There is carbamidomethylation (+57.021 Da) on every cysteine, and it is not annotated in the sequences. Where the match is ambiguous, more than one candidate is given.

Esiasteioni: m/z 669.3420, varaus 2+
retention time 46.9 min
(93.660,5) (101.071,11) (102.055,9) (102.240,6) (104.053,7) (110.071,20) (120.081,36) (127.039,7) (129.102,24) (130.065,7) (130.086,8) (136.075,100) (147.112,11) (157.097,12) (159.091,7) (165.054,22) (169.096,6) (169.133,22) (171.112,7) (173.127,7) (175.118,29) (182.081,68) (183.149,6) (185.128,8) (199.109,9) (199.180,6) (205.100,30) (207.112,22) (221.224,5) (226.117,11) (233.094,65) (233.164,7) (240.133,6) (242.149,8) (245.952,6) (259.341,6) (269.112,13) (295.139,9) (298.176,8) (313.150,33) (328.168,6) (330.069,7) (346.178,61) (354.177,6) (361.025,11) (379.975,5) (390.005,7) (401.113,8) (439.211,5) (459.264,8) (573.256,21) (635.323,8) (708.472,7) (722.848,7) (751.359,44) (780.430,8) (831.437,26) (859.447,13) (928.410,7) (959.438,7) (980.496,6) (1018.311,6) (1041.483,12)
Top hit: TMLLQPAGSLGSY
Estimated probability: 0.99
Modifications: none
Chemical formula: C59H96N14O19S
Calculated monoisotopic mass: 1336.6697 Da
Precursor error: -0.2 ppm
Intensity explained: 49%
From protein: Prostaglandin-H2 D-isomerase (PTGDS, P41222)
Residues: 93-105
Protein's organism: Homo sapiens
Observed mass: 1336.669 Da
Peptide ends: one end was not made by the enzyme
Peak labels: 101.071 imm(Q), 104.053 imm(M), 136.075 imm(Y), 169.096 PA internal, 171.112 LG internal, 182.081 y1, 205.100 a2, 226.117 QP internal, 233.094 b2, 242.149 LQ internal, 269.112 y2, 313.150 PAGS internal, 328.168 b3-H2O, 346.178 b3, 354.177 QPAG internal, 459.264 b4, 751.359 y8

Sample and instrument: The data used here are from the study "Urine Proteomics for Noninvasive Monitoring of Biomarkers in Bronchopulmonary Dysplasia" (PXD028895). Sample source (organism): Homo sapiens. Sample details: material: urine; time: within 72 hours of birth; extract: MStern Blotting tryptic digest. The peptides result from digestion with trypsin. The instrument in this experiment was Q Exactive; ions were fragmented by HCD.